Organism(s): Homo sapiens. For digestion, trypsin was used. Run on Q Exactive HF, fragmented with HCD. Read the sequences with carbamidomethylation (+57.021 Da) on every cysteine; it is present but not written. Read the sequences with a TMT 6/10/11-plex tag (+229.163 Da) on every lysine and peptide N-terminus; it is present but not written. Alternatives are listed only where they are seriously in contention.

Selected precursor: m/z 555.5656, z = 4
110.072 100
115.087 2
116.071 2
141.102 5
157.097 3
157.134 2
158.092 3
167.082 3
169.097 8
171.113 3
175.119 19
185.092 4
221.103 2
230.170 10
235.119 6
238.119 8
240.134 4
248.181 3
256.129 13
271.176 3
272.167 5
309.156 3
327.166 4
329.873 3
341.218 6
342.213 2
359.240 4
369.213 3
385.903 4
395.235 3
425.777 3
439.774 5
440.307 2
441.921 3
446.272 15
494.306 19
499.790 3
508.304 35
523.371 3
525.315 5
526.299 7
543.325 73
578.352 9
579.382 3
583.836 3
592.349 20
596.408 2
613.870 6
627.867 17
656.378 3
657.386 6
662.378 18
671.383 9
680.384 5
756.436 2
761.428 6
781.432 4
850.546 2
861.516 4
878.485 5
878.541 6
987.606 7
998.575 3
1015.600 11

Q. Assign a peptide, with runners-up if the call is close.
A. PIRPGQHPAASPTHPSAIR
Reliability: 0.99

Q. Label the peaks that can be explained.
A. imm H at 110.072, y5 at 543.325, b7 2+ at 508.304, b9 2+ at 592.349, y1 at 175.119, y6-H2O at 662.378, b10 2+ at 627.867, y4 at 446.272, internal ASP at 256.129, b7 at 1015.600, whole tag at 230.170, b11 2+ at 671.383, internal ASP-H2O at 238.119, internal PA at 169.097, a7 at 987.606, y5-NH3 at 526.299, internal HP at 235.119, b13-H2O 2+ at 761.428, b6 at 878.541, y6 at 680.384, y5-H2O at 525.315, internal PA-CO at 141.102, y8 at 878.485, y5 2+ at 272.167, b6 2+ at 439.774, internal SP at 185.092, internal PAAS at 327.166, y3 at 359.240, y7 at 781.432, b6-NH3 at 861.516, internal PAA at 240.134, y2-NH3 at 271.176, y1-NH3 at 158.092, internal PSAI at 369.213, b7-NH3 2+ at 499.790, b3-NH3 at 579.382, internal SP-H2O at 167.082, b9 3+ at 395.235, b9-NH3 2+ at 583.836, b7-NH3 at 998.575, internal SP-CO at 157.097, b2 at 440.307, y3-NH3 at 342.213, a6 at 850.546, b3 at 596.408